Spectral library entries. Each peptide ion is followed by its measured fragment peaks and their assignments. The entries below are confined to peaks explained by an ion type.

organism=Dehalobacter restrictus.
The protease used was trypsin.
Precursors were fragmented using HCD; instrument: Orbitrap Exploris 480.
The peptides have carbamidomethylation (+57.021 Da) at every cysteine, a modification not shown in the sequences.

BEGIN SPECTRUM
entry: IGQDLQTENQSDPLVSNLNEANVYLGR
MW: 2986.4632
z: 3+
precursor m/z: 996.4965
175.119; 13 (y1)
183.149; 31 (int. PL-CO)
202.082; 14 (int. SN)
211.144; 28 (int. PL)
228.134; 8 (int. NL)
232.141; 40 (y2)
243.109; 6 (int. NQ)
244.093; 9 (int. QD)
299.171; 10 (b3)
301.115; 11 (int. GQD)
310.212; 12 (int. PLV)
326.170; 6 (int. DPL)
345.224; 24 (y3)
357.176; 11 (int. QDL)
397.243; 6 (int. PLVS)
414.199; 25 (b4)
445.168; 9 (int. NQSD)
499.287; 10 (a5)
508.288; 56 (y4)
527.282; 18 (b5)
607.355; 15 (y5)
624.371; 8 (int. PLVSNL)
655.343; 28 (b6)
721.400; 30 (y6)
756.388; 9 (b7)
792.436; 50 (y7)
821.434; 6 (y15-NH3²⁺)
867.420; 7 (b8-H2O)
868.410; 6 (b8-NH3)
885.432; 15 (b8)
903.470; 7 (y8-H2O)
921.479; 37 (y8)
999.469; 8 (b9)
1018.497; 11 (y9-NH3)
1035.521; 100 (y9)
1110.509; 7 (b10-NH3)
1127.534; 12 (b10)
1148.606; 32 (y10)
1262.648; 28 (y11)
1311.578; 11 (b12-H2O)
1312.576; 14 (b12-NH3)
1329.591; 51 (b12)
1332.655; 23 (y12-NH3)
1349.679; 89 (y12)
1431.718; 8 (y13-NH3)
1448.749; 20 (y13)
END SPECTRUM
Match probability: 0.99

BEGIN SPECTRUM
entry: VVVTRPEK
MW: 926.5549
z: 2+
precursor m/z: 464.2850
112.087; 5 (imm. R-NH3)
129.102; 31 (y1-H2O)
130.086; 15 (y1-NH3)
147.113; 19 (y1)
171.149; 74 (a2)
199.144; 29 (b2)
258.145; 10 (y2-H2O)
357.222; 5 (int. VTR)
365.216; 7 (y6²⁺)
414.750; 8 (y7²⁺)
630.357; 30 (y5)
729.424; 100 (y6)
828.492; 19 (y7)
END SPECTRUM
Match probability: 0.98